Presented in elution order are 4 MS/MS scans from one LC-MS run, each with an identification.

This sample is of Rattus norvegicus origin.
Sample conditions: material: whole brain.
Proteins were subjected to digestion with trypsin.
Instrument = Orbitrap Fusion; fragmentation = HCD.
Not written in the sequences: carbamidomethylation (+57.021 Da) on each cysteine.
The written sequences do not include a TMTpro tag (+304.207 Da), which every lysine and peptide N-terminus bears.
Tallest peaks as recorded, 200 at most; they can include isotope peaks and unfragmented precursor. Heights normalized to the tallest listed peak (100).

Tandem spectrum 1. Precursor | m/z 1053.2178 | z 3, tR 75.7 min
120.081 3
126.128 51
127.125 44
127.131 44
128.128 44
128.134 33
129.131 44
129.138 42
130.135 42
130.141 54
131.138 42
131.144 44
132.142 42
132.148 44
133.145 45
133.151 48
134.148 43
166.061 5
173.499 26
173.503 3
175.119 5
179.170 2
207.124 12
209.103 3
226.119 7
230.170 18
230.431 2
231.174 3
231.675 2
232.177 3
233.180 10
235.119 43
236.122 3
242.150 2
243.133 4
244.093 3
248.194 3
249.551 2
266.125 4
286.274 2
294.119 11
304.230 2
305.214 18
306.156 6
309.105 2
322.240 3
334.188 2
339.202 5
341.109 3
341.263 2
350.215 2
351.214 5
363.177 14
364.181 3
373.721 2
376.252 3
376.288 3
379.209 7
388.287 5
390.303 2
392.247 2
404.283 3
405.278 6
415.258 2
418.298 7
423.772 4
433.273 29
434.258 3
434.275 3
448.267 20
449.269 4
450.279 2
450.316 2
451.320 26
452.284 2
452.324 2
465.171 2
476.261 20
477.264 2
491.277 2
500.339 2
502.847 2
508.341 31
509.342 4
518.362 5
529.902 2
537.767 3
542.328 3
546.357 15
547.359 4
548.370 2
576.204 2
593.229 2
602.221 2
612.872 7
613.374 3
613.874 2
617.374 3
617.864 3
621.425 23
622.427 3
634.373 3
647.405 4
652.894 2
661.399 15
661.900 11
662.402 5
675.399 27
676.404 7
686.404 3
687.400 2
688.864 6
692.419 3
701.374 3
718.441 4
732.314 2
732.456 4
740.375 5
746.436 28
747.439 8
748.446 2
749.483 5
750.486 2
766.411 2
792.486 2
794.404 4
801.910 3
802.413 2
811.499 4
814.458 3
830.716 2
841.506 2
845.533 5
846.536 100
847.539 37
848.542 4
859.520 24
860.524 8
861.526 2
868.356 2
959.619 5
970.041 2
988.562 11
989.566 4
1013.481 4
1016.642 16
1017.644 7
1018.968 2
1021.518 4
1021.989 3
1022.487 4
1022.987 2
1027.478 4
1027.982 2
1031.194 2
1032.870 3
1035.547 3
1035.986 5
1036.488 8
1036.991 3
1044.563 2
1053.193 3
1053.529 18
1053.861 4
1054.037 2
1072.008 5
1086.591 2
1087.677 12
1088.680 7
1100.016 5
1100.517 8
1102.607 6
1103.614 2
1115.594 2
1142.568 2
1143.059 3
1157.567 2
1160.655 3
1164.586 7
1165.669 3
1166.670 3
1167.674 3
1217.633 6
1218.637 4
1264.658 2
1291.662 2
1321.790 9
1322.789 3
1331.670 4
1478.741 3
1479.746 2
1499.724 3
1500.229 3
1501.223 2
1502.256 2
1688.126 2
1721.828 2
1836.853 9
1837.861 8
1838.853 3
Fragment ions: 451.320 [y1+ +K]; 508.341 [y2+ +G]; 621.425 [y3+ +L]; 749.483 [y4+ +Q]; 846.536 [y5+ +P]; 423.772 [y5++]; 959.619 [y6+ +L]; 1016.642 [y7+ +G]; 1087.677 [y8+ +A]; 612.872 [y9++ +H]; 1321.790 [y10+ +P]; 661.399 [y10++]; 433.273 [b1+ +Q]; 546.357 [b2+ +L]; 675.399 [b3+ +E]; 746.436 [b4+ +A]; 859.520 [b5+ +L]; 988.562 [b6+ +E]; 1102.607 [b7+ +N]; 1217.633 [b8+ +D]; 1331.670 [b9+ +N]; 1478.741 [b10+ +F]; 1721.828 [b12+ +QD]; 1836.853 [b13+ +D]; 1035.986 [b15++ +PH]; 1100.016 [b17++ +AG]; 732.456 [y4-NH3+]; 415.258 [y5-NH3++]; 841.506 [b5-H2O+]; 1027.478 [b15-NH3++]; 405.278 [a1+]; 518.362 [a2+]; 647.405 [a3+]; 718.441 [a4+]; 207.124 [int. PH-CO]; 209.103 [int. HA]; 226.119 [int. PQ]; 235.119 [int. PH]; 242.150 [int. QL]; 243.133 [int. LE]; 244.093 [int. EN]; 266.125 [int. HAG]; 306.156 [int. PHA]; 339.202 [int. LPQ]; 363.177 [int. PHAG]; 379.209 [int. HAGL]; 452.284 [int. LPQL]; 465.171 [int. DDPH]; 476.261 [int. PHAGL]; 120.081 [imm. F]; 305.214 [tag ion]; 126.128 [reporter]; 127.125 [reporter]; 127.131 [reporter]; 128.128 [reporter]; 128.134 [reporter]; 129.131 [reporter]; 129.138 [reporter]; 130.135 [reporter]; 130.141 [reporter]; 131.138 [reporter]; 131.144 [reporter]; 132.142 [reporter]; 132.148 [reporter]; 133.145 [reporter]; 133.151 [reporter]; 134.148 [reporter]; 236.122 [int. PH iso1]; 364.181 [int. PHAG iso1]; 434.275 [b1+ iso1]; 452.324 [y1+ iso1]; 477.264 [int. PHAGL iso1]; 509.342 [y2+ iso1]; 547.359 [b2+ iso1]; 613.374 [y9++ iso1]; 613.874 [y9++ iso2]; 622.427 [y3+ iso1]; 661.900 [y10++ iso1]; 662.402 [y10++ iso2]; 676.404 [b3+ iso1]; 747.439 [b4+ iso1]; 748.446 [b4+ iso2]; 750.486 [y4+ iso1]; 847.539 [y5+ iso1]; 848.542 [y5+ iso2]; 860.524 [b5+ iso1]; 861.526 [b5+ iso2]; 989.566 [b6+ iso1]; 1017.644 [y7+ iso1]; 1027.982 [b15-NH3++ iso1]; 1036.488 [b15++ iso1]; 1036.991 [b15++ iso2]; 1088.680 [y8+ iso1]; 1100.517 [b17++ iso1]; 1103.614 [b7+ iso1]; 1218.637 [b8+ iso1]; 1322.789 [y10+ iso1]; 1479.746 [b10+ iso1]; 1837.861 [b13+ iso1]; 1838.853 [b13+ iso2]
Peptide: QLEALENDNFQDDPHAGLPQLGK
Match probability: 99%
Mods: only the fixed ones
Error: -0.7 ppm
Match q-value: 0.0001
Protein's organism: Rattus norvegicus
Measured neutral mass: 3156.632 Da
Likely co-fragmented peptide: LSECLQEVYEPEWPGRDEANK, 3+, precursor 1053.20. Ions: 634.373 [b3+]; 794.404 [b4+]; 1035.547 [b6+]; 1164.586 [b7+]

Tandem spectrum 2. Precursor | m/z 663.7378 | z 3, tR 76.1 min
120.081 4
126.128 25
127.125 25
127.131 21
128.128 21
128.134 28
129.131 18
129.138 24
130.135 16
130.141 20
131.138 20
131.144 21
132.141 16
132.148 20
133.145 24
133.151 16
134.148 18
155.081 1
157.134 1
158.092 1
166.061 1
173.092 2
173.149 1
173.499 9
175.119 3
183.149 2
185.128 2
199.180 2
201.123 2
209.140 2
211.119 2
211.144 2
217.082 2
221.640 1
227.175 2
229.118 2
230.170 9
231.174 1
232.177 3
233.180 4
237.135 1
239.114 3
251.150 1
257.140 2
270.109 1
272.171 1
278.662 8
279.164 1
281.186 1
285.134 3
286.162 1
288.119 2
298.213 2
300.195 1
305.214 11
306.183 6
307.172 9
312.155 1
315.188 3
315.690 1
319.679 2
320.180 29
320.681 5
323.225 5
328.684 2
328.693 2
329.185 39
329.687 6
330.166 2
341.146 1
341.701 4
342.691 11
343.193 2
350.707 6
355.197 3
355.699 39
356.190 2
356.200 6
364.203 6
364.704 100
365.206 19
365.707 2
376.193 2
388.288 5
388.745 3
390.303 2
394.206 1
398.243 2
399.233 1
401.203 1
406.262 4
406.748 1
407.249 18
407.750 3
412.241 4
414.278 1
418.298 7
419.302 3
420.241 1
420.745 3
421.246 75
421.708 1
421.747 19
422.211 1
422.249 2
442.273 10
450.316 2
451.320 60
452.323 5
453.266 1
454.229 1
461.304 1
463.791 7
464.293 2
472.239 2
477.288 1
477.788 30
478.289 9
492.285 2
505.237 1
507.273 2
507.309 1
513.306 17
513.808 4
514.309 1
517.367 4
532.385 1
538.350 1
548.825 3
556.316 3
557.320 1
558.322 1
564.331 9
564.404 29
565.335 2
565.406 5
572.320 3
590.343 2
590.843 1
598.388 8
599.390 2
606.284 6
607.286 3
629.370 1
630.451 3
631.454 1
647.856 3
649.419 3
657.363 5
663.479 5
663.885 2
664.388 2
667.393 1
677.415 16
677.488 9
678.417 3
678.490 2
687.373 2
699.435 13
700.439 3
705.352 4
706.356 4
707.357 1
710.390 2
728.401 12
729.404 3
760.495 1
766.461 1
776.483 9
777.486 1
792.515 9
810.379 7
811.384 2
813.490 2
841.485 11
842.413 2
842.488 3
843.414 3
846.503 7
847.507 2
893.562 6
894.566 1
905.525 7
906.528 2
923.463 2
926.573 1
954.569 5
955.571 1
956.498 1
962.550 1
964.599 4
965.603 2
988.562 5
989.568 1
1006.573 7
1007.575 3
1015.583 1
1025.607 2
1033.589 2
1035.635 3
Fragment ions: 451.320 [y1+ +K]; 564.404 [y2+ +L]; 677.488 [y3+ +L]; 792.515 [y4+ +D]; 893.562 [y5+ +T]; 964.599 [y6+ +A]; 1035.635 [y7+ +A]; 442.273 [b1+ +H]; 221.640 [b1++]; 556.316 [b2+ +N]; 278.662 [b2++]; 657.363 [b3+ +T]; 329.185 [b3++]; 728.401 [b4+ +A]; 364.704 [b4++]; 841.485 [b5+ +L]; 421.246 [b5++]; 954.569 [b6+ +L]; 477.788 [b6++]; 1025.607 [b7+ +A]; 513.306 [b7++]; 548.825 [b8++ +A]; 320.180 [b3-H2O++]; 710.390 [b4-H2O+]; 355.699 [b4-H2O++]; 356.190 [b4-NH3++]; 412.241 [b5-H2O++]; 590.343 [b9-H2O++]; 647.856 [b10-H2O++]; 414.278 [a1+]; 629.370 [a3+]; 813.490 [a5+]; 926.573 [a6+]; 155.081 [int. TA-H2O]; 157.134 [int. AL-CO]; 173.092 [int. TA]; 185.128 [int. AL]; 199.180 [int. LL-CO]; 201.123 [int. DL-CO]; 217.082 [int. TD]; 227.175 [int. LL]; 229.118 [int. DL]; 270.109 [int. ATD-H2O]; 288.119 [int. ATD]; 298.213 [int. ALL]; 312.155 [int. TDL-H2O]; 330.166 [int. TDL]; 401.203 [int. ATDL]; 305.214 [tag ion]; 126.128 [reporter]; 127.125 [reporter]; 127.131 [reporter]; 128.128 [reporter]; 128.134 [reporter]; 129.131 [reporter]; 129.138 [reporter]; 130.135 [reporter]; 130.141 [reporter]; 131.138 [reporter]; 131.144 [reporter]; 132.141 [reporter]; 132.148 [reporter]; 133.145 [reporter]; 133.151 [reporter]; 134.148 [reporter]; 279.164 [b2++ iso1]; 320.681 [b3-H2O++ iso1]; 329.687 [b3++ iso1]; 356.200 [b4-H2O++ iso1]; 365.206 [b4++ iso1]; 365.707 [b4++ iso2]; 421.747 [b5++ iso1]; 422.249 [b5++ iso2]; 452.323 [y1+ iso1]; 478.289 [b6++ iso1]; 513.808 [b7++ iso1]; 514.309 [b7++ iso2]; 557.320 [b2+ iso1]; 565.406 [y2+ iso1]; 590.843 [b9-H2O++ iso1]; 678.490 [y3+ iso1]; 729.404 [b4+ iso1]; 842.488 [b5+ iso1]; 894.566 [y5+ iso1]; 955.571 [b6+ iso1]; 965.603 [y6+ iso1]
Peptide: HNTALLAATDLLK
Match probability: 99%
Mods: only the fixed ones
Error: +0.0 ppm
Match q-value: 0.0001
Measured neutral mass: 1988.192 Da

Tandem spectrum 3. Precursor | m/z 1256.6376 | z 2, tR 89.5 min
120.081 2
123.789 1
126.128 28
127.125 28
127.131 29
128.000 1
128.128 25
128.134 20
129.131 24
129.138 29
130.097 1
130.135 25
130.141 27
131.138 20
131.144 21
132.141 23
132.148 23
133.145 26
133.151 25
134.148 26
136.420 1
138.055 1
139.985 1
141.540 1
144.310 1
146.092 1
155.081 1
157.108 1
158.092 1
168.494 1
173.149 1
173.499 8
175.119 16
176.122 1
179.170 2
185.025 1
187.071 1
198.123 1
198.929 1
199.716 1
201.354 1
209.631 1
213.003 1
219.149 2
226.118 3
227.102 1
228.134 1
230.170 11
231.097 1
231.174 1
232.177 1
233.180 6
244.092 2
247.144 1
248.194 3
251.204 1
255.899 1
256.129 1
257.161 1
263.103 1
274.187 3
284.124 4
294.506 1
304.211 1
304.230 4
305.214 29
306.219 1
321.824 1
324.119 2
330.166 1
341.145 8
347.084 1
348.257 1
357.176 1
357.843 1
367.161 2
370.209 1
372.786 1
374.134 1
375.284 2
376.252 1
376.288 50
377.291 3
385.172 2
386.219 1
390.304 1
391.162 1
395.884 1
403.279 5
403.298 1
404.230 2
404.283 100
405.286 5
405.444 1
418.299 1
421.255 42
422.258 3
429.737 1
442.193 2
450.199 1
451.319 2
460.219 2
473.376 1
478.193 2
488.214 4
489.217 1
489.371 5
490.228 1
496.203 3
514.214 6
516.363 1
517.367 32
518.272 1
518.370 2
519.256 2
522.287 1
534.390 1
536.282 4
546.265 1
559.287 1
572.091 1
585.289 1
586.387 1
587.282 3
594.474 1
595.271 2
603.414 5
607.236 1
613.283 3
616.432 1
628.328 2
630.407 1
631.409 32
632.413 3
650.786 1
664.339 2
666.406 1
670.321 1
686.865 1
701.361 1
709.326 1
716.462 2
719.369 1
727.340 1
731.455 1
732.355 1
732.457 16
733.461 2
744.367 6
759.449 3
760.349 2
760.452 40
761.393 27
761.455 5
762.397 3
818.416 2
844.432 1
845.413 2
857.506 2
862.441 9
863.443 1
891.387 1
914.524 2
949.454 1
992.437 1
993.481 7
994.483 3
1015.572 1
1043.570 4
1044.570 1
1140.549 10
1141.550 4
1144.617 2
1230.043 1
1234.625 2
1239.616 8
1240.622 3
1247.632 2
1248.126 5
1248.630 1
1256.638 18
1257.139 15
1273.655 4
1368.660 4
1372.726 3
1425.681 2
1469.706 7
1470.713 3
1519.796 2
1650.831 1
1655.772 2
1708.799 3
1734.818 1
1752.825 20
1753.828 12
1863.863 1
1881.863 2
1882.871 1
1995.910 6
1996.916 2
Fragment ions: 175.119 [y1+ +R]; 274.187 [y2+ +V]; 421.255 [y3+ +F]; 536.282 [y4+ +D]; 664.339 [y5+ +Q]; 761.393 [y6+ +P]; 862.441 [y7+ +T]; 993.481 [y8+ +M]; 1140.549 [y9+ +F]; 1239.616 [y10+ +V]; 1368.660 [y11+ +E]; 1469.706 [y12+ +T]; 1655.772 [y14+ +GE]; 1752.825 [y15+ +P]; 1881.863 [y16+ +E]; 1995.910 [y17+ +N]; 404.283 [b1+ +V]; 517.367 [b2+ +I]; 631.409 [b3+ +N]; 760.452 [b4+ +E]; 857.506 [b5+ +P]; 914.524 [b6+ +G]; 1043.570 [b7+ +E]; 1144.617 [b8+ +T]; 1273.655 [b9+ +E]; 1372.726 [b10+ +V]; 1519.796 [b11+ +F]; 1650.831 [b12+ +M]; 157.108 [y1-H2O+]; 158.092 [y1-NH3+]; 257.161 [y2-NH3+]; 404.230 [y3-NH3+]; 518.272 [y4-H2O+]; 519.256 [y4-NH3+]; 744.367 [y6-NH3+]; 844.432 [y7-H2O+]; 845.413 [y7-NH3+]; 1734.818 [y15-H2O+]; 1863.863 [y16-H2O+]; 376.288 [a1+]; 489.371 [a2+]; 603.414 [a3+]; 732.457 [a4+]; 1015.572 [a7+]; 1247.632 [precursor-H2O++]; 1248.126 [precursor-NH3++]; 1256.638 [precursor++]; 155.081 [int. PG]; 187.071 [int. GE]; 198.123 [int. PQ-CO]; 219.149 [int. VF-CO]; 226.118 [int. PQ]; 227.102 [int. EP]; 228.134 [int. IN]; 231.097 [int. ET]; 244.092 [int. NE]; 247.144 [int. VF]; 263.103 [int. DF]; 284.124 [int. EPG]; 330.166 [int. TEV]; 341.145 [int. NEP]; 357.176 [int. INE]; 385.172 [int. PGET]; 391.162 [int. QDF]; 442.193 [int. TPQD]; 488.214 [int. PQDF]; 490.228 [int. QDFV]; 514.214 [int. PGETE]; 587.282 [int. PQDFV]; 613.283 [int. PGETEV]; 120.081 [imm. F]; 305.214 [tag ion]; 126.128 [reporter]; 127.125 [reporter]; 127.131 [reporter]; 128.128 [reporter]; 128.134 [reporter]; 129.131 [reporter]; 129.138 [reporter]; 130.135 [reporter]; 130.141 [reporter]; 131.138 [reporter]; 131.144 [reporter]; 132.141 [reporter]; 132.148 [reporter]; 133.145 [reporter]; 133.151 [reporter]; 134.148 [reporter]; 176.122 [y1+ iso1]; 306.219 [tag ion iso1]; 377.291 [a1+ iso1]; 405.286 [b1+ iso1]; 422.258 [y3+ iso1]; 489.217 [int. PQDF iso1]; 518.370 [b2+ iso1]; 632.413 [b3+ iso1]; 733.461 [a4+ iso1]; 761.455 [b4+ iso1]; 762.397 [y6+ iso1]; 863.443 [y7+ iso1]; 994.483 [y8+ iso1]; 1044.570 [b7+ iso1]; 1141.550 [y9+ iso1]; 1240.622 [y10+ iso1]; 1248.630 [precursor-NH3++ iso1]; 1257.139 [precursor++ iso1]; 1470.713 [y12+ iso1]; 1753.828 [y15+ iso1]; 1882.871 [y16+ iso1]; 1996.916 [y17+ iso1]
Peptide: VINEPGETEVFMTPQDFVR
Match probability: 99%
Mods: only the fixed ones
Error: -1.3 ppm
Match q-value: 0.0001
Protein's organism: Rattus norvegicus
Measured neutral mass: 2511.261 Da

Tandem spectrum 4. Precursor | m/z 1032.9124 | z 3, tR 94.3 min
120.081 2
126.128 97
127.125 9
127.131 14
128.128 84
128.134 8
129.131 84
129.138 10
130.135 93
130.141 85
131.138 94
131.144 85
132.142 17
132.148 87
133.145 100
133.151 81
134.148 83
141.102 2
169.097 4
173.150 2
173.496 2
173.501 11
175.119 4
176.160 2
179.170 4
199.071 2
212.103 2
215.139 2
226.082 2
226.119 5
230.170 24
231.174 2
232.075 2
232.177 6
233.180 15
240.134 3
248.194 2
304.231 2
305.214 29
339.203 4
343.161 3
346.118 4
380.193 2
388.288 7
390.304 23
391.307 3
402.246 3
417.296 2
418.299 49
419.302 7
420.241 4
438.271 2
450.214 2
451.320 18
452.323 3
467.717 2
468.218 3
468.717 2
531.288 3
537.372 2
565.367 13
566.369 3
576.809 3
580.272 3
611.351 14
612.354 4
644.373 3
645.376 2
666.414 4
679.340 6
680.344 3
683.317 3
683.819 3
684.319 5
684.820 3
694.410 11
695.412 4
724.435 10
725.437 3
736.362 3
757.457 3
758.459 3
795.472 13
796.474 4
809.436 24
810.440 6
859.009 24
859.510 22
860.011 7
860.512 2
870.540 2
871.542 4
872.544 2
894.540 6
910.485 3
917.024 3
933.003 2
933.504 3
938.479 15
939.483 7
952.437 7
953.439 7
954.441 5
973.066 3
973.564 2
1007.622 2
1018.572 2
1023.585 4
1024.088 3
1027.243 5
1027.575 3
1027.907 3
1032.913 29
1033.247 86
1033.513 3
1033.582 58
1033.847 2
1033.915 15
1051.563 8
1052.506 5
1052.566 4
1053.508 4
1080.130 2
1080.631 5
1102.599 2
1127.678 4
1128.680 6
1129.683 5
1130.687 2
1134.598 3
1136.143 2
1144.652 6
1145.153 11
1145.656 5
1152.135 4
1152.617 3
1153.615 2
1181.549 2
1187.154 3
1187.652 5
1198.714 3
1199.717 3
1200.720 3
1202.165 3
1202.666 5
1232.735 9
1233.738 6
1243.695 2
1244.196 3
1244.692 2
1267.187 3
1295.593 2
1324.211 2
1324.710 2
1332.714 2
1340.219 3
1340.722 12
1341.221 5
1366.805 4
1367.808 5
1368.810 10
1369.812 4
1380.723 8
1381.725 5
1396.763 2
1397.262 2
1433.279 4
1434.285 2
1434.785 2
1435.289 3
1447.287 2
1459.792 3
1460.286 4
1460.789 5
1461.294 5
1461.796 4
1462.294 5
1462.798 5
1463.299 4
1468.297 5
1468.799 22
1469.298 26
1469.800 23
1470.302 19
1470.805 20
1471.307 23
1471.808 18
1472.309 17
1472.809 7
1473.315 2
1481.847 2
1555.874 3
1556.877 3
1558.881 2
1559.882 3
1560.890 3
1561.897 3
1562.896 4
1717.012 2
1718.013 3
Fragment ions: 451.320 [y1+ +K]; 611.351 [y2+ +C]; 724.435 [y3+ +L]; 795.472 [y4+ +A]; 894.540 [y5+ +V]; 1007.622 [y6+ +L]; 1232.735 [y8+ +PQ]; 1717.012 [y12+]; 859.009 [y12++]; 973.066 [y14++ +LD]; 1023.585 [y15++ +T]; 1080.130 [y16++ +L]; 1144.652 [y17++ +E]; 1202.165 [y18++ +D]; 1340.219 [y20++ +FE]; 418.299 [b1+ +L]; 565.367 [b2+ +F]; 694.410 [b3+ +E]; 809.436 [b4+ +D]; 938.479 [b5+ +E]; 1051.563 [b6+ +L]; 1152.617 [b7+ +T]; 1380.723 [b9+ +LD]; 933.003 [b13++]; 1187.154 [b18++]; 1243.695 [b19++ +L]; 1136.143 [y17-NH3++]; 1134.598 [b7-H2O+]; 390.304 [a1+]; 537.372 [a2+]; 666.414 [a3+]; 910.485 [a5+]; 1027.243 [precursor-NH3+++]; 1032.913 [precursor+++]; 215.139 [int. LT]; 226.119 [int. PQ]; 339.203 [int. PQL]; 343.161 [int. LDN]; 438.271 [int. PQLV]; 120.081 [imm. F]; 305.214 [tag ion]; 126.128 [reporter]; 127.125 [reporter]; 127.131 [reporter]; 128.128 [reporter]; 128.134 [reporter]; 129.131 [reporter]; 129.138 [reporter]; 130.135 [reporter]; 130.141 [reporter]; 131.138 [reporter]; 131.144 [reporter]; 132.142 [reporter]; 132.148 [reporter]; 133.145 [reporter]; 133.151 [reporter]; 134.148 [reporter]; 391.307 [a1+ iso1]; 419.302 [b1+ iso1]; 452.323 [y1+ iso1]; 566.369 [b2+ iso1]; 612.354 [y2+ iso1]; 695.412 [b3+ iso1]; 725.437 [y3+ iso1]; 796.474 [y4+ iso1]; 810.440 [b4+ iso1]; 859.510 [y12++ iso1]; 860.011 [y12++ iso2]; 860.512 [y12++ iso3]; 933.504 [b13++ iso1]; 939.483 [b5+ iso1]; 973.564 [y14++ iso1]; 1024.088 [y15++ iso1]; 1027.575 [precursor-NH3+++ iso1]; 1027.907 [precursor-NH3+++ iso2]; 1033.247 [precursor+++ iso1]; 1033.582 [precursor+++ iso2]; 1033.915 [precursor+++ iso3]; 1052.566 [b6+ iso1]; 1080.631 [y16++ iso1]; 1145.153 [y17++ iso1]; 1145.656 [y17++ iso2]; 1153.615 [b7+ iso1]; 1187.652 [b18++ iso1]; 1202.666 [y18++ iso1]; 1233.738 [y8+ iso1]; 1244.196 [b19++ iso1]; 1244.692 [b19++ iso2]; 1381.725 [b9+ iso1]; 1718.013 [y12+ iso1]
Peptide: LFEDELTLDNLTRPQLVALCK
Match probability: 99%
Mods: only the fixed ones
Error: -1.0 ppm
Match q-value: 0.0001
Protein's organism: Rattus norvegicus
Measured neutral mass: 3095.715 Da